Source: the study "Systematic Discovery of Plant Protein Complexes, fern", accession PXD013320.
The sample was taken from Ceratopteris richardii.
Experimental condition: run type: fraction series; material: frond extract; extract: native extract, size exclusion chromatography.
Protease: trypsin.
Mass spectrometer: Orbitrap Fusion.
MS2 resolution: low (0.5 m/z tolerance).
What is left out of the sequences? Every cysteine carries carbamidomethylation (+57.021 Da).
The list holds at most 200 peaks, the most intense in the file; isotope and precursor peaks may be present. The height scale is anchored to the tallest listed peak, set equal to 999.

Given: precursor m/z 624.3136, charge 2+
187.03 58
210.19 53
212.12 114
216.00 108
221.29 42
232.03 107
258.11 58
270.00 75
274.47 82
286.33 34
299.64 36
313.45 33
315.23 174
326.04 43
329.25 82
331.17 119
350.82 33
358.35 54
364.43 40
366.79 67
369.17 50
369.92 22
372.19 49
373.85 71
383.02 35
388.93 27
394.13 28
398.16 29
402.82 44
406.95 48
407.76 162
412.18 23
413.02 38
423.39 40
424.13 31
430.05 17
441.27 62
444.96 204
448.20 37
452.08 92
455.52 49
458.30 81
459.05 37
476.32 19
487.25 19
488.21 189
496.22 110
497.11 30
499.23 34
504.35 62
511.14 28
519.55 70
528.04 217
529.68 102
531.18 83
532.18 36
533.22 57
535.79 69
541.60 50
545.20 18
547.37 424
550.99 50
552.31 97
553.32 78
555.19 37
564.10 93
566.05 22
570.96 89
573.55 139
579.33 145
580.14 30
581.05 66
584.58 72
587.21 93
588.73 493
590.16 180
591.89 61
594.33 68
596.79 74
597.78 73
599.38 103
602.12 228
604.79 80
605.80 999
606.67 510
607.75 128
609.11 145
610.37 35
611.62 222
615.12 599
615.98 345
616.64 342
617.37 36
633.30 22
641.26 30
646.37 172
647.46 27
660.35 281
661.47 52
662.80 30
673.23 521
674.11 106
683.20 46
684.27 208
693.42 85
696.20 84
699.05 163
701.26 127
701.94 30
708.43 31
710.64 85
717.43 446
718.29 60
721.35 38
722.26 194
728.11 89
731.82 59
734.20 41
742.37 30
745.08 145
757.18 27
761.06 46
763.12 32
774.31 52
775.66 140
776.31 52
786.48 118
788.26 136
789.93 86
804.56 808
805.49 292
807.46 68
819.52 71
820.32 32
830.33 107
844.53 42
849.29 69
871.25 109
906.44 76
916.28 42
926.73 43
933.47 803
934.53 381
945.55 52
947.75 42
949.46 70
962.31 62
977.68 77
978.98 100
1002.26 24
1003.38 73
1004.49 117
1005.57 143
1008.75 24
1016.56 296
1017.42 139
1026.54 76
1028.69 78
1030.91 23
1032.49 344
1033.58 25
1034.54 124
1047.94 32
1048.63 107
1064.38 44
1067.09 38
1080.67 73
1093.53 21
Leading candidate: TNVESGLSEVGR
Reliability: high, 99%
Modified residues: none
Elemental formula: C50H86N16O21
Explained intensity: 31%
Cleavages seen: 9 of 11
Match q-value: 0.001
From protein: Phosphoglycerate mutase family protein (KP509_12G076600, A0A8T2TTJ8)
Protein positions: 192-203
Protein's organism: Ceratopteris richardii
Measured neutral mass: 1246.613 Da
Order not shown by the fragments: T1-N2, G11-R12
What each peak is: 216.00 b(2), 232.03 y(2), 315.23 b(3), 331.17 y(3), 531.18 b(5), 532.18 b(5) 13C, 547.37 y(5), 615.12 prec-H2O++, 660.35 y(6), 661.47 y(6) 13C, 701.26 b(7), 717.43 y(7), 718.29 y(7) 13C, 786.48 y(8)-H2O, 788.26 b(8), 804.56 y(8), 805.49 y(8) 13C, 933.47 y(9), 934.53 y(9) 13C, 1016.56 b(10), 1017.42 b(10) 13C, 1032.49 y(10), 1033.58 y(10) 13C